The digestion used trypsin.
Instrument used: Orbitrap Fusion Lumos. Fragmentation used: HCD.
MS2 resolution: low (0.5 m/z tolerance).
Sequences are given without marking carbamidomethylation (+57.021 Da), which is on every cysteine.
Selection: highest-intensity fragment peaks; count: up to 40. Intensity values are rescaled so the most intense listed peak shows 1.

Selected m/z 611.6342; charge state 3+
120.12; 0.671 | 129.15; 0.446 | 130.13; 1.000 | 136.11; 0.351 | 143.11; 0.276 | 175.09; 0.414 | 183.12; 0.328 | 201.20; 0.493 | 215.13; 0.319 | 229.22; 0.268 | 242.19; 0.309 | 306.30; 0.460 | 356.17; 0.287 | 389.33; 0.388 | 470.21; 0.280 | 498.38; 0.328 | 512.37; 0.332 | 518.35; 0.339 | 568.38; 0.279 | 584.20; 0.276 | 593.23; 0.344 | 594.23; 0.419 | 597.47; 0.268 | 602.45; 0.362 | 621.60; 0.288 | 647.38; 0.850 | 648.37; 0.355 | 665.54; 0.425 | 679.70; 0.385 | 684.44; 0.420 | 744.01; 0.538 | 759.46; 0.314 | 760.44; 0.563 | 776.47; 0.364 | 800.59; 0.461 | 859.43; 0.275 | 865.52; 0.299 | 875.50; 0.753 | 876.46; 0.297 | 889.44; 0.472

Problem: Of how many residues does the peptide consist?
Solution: 16 residues long.

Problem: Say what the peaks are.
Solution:
m/z 175.09: y1 +R
m/z 389.33: y3 +LT
m/z 518.35: y4 +E
m/z 647.38: y5 +E
m/z 760.44: y6 +I
m/z 875.50: y7 +D
m/z 665.54: y11^2
m/z 143.11: b2 +AA
m/z 242.19: b3 +V
m/z 859.43: b8
m/z 594.23: b11^2 +VDI
m/z 120.12: imm. F
m/z 648.37: y5 M+1
m/z 876.46: y7 M+1

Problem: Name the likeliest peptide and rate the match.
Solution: AAVFDPEEVDIEELTR
ID confidence: confident
Not ruled out: none

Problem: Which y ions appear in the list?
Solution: y1, y3, y4, y5, y6, y7 and y11.

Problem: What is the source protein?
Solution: NADPH--cytochrome P450 reductase (A0A913Y6B4), residues 103 to 118.